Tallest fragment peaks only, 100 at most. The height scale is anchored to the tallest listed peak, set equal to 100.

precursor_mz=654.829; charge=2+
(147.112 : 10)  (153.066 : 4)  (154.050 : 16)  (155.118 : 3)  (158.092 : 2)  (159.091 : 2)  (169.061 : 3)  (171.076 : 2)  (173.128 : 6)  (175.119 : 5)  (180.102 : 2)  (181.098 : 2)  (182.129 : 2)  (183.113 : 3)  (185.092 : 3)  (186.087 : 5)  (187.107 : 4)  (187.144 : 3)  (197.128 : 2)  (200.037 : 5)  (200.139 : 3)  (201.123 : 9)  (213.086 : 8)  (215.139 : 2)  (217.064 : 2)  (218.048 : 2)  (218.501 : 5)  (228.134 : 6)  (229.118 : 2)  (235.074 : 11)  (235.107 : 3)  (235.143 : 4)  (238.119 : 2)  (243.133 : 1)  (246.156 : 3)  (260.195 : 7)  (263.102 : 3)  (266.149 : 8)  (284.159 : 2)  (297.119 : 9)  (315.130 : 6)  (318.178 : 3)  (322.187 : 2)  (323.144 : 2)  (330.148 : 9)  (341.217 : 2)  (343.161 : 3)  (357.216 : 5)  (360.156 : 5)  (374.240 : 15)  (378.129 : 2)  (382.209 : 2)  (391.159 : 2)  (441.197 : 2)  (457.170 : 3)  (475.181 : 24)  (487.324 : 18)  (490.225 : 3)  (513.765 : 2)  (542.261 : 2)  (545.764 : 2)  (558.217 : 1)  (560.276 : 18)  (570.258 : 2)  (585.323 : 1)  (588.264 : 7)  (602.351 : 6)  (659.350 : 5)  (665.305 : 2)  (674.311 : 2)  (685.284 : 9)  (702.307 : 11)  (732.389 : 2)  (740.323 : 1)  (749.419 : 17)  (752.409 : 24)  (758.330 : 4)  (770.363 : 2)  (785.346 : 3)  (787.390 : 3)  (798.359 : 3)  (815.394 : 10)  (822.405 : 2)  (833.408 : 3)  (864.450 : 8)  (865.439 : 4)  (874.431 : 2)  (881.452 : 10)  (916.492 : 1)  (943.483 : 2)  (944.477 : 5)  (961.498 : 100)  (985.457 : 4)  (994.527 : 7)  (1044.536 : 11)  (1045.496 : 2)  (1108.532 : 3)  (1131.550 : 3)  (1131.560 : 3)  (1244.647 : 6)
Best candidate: ISM(+15.99)PDFDLNLK (almost certain, 99%)
Chemical formula: C58H93N13O19S
Theoretical neutral mass: 1307.6431 Da
Matched intensity: 52%
Bonds covered: 9 of 10
Protein match: Neuroblast differentiation-associated protein AHNAK (AHNAK, Q09666)
Precursor neutral mass: 1307.643 Da
Order taken from the database: I1-S2
Ions assigned: 147.11 y1, 173.13 a2, 183.11 b2-18, 201.12 b2, 260.20 y2, 284.16 b3-64, 330.15 b3-18, 341.22 int(LNL), 343.16 int(DLN), 357.22 y3-17, 360.16 int(PDF), 374.24 y3, 378.13 int(DFD), 475.18 int(PDFD), 487.32 y4, 490.23 int(FDLN), 545.76 y9-18^2+, 585.32 y5-17, 588.26 int(PDFDL), 602.35 y5, 702.31 int(PDFDLN), 732.39 y6-17, 749.42 y6, 758.33 b7-64, 864.45 y7, 943.48 y8-18, 944.48 y8-17, 961.50 y8, 985.46 b9-64, 1044.54 y9-64, 1108.53 y9, 1131.56 y10-64

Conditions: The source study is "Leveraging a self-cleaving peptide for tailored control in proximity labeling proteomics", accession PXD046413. The sample analysed here came from Homo sapiens. Sample details: material: cells; extract: streptavidin pull-down of biotinylated proteins. The proteins underwent trypsin digestion. The measurements were made on Q Exactive HF. The software merged each recognised isotope cluster into one peak at charge 1.